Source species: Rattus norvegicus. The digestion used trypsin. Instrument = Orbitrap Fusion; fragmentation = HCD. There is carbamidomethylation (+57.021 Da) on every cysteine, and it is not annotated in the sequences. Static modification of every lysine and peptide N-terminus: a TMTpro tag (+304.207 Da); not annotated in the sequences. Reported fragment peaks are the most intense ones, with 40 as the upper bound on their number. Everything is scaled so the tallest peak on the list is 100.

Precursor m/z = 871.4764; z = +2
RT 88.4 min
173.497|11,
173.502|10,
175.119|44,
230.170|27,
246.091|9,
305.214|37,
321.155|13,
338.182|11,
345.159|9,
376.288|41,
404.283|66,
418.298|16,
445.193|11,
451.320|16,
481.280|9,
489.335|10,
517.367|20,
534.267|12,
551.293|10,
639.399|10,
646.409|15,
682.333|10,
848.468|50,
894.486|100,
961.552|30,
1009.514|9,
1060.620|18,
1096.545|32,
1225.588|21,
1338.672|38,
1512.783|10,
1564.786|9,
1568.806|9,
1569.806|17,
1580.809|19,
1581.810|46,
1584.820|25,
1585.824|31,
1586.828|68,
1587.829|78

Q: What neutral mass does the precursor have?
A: The expression (m/z − 1.00728) × 2 evaluates to 1740.938 Da.

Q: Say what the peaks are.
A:
175.119 y1
338.182 y2
551.293 y4
682.333 y5
894.486 y7
1009.514 y8
1096.545 y9
1225.588 y10
1338.672 y11
404.283 b1
517.367 b2
646.409 b3
848.468 b5
961.552 b6
1060.620 b7
321.155 y2-NH3
534.267 y4-NH3
376.288 a1
246.091 internal-MN
345.159 internal-VMN
445.193 internal-LESD
305.214 intact tag

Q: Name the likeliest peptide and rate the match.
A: VLESDLVMNVYR
How sure: almost certain

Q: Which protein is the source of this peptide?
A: Fatty acid synthase (Fasn, P12785), residues 1489 to 1500.